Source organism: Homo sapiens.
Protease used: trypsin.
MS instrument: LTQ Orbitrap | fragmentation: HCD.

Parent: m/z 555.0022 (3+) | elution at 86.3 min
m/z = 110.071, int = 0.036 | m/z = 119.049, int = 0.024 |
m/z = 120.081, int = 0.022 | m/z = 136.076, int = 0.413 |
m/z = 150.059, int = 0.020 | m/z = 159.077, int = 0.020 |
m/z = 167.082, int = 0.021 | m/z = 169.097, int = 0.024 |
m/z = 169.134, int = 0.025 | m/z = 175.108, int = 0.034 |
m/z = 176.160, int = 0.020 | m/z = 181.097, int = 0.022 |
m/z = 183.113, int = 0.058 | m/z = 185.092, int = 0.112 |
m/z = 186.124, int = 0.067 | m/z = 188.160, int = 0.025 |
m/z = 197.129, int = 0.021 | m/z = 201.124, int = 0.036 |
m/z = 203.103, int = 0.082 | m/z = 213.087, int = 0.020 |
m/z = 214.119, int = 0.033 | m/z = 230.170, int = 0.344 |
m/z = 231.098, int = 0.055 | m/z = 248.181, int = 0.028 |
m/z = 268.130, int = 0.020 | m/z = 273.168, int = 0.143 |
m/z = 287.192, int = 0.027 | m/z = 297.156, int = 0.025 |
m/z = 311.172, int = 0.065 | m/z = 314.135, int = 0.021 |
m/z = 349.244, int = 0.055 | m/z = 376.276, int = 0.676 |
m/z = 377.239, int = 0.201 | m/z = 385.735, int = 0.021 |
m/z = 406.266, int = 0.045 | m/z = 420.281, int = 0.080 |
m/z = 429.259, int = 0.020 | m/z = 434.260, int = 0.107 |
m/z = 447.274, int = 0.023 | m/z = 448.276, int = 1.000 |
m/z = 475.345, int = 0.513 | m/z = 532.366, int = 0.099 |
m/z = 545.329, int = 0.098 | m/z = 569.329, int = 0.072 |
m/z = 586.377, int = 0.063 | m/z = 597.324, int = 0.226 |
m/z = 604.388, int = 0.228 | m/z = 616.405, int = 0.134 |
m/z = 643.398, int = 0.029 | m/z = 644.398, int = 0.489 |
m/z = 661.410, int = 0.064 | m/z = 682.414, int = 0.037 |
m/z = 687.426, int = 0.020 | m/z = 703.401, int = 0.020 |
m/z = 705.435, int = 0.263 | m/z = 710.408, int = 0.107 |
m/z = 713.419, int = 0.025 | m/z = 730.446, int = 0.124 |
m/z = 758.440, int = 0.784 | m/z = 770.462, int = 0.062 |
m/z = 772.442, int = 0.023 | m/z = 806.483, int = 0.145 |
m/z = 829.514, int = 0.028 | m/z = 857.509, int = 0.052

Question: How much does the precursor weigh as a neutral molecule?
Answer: (m/z − 1.00728) × 3 = 1661.985 Da.

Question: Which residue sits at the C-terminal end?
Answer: Lysine [K].

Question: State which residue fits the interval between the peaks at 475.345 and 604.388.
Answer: gap=129.043; residue=glutamate (E); residue mass=129.043

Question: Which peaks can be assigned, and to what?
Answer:
376.28	y1
475.35	y2
604.39	y3
705.44	y4
806.48	y5
377.24	b1
448.28	b2
545.33	b3
644.40	b4
758.44	b5
857.51	b6
586.38	y3-H2O
687.43	y4-H2O
349.24	a1
420.28	a2
616.41	a4
730.45	a5
829.51	a6
169.10	internal AP
169.13	internal PV-CO
175.11	internal TT-CO
183.11	internal VT-H2O
185.09	internal TT-H2O
186.12	internal VN-CO
197.13	internal PV
201.12	internal VT
203.10	internal TT
213.09	internal TE-H2O
214.12	internal VN
231.10	internal TE
311.17	internal PVN
120.08	F immonium
230.17	tag ion

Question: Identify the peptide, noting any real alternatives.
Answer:
#1 (tmt)-FAPVNVTTEVK(tmt) (very high)

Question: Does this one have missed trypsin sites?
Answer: Zero.

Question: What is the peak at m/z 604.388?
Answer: Peak m/z 604.388 -> y3: the last 3 residues (EVK), charge 1+.